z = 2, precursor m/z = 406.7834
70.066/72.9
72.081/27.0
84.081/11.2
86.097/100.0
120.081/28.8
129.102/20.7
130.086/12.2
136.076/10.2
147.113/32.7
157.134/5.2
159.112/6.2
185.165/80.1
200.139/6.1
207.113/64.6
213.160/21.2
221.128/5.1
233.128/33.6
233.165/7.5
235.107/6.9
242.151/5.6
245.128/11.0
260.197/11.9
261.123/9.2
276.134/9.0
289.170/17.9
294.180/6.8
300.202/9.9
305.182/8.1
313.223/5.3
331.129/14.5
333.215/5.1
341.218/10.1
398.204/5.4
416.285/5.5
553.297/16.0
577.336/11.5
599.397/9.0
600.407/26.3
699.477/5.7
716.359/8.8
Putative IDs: {"IVAIGVIK": "99%"}
Elemental formula: C39H73N9O9; Bond coverage: 5 of 7; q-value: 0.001; Protein's organism: Psylliodes chrysocephalus; Precursor neutral mass: 811.552 Da
Matched peaks: Imm-V 72.08, Imm-K-NH3 84.08, Imm-L/I 86.10, y(1)-H2O+ 129.10, y(1)-NH3+ 130.09, y(1)+ 147.11, a(2)+ 185.17, b(2)+ 213.16, int. AIG 242.15, y(2)+ 260.20, int. VAIG 341.22, y(4)+ 416.29, y(6)+ 600.41, y(7)+ 699.48

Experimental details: The sample was sourced from Psylliodes chrysocephalus. Experimental condition: material: whole body, adult females (pool of 4). Protein digestion was performed with trypsin. Measured on Q Exactive (HCD).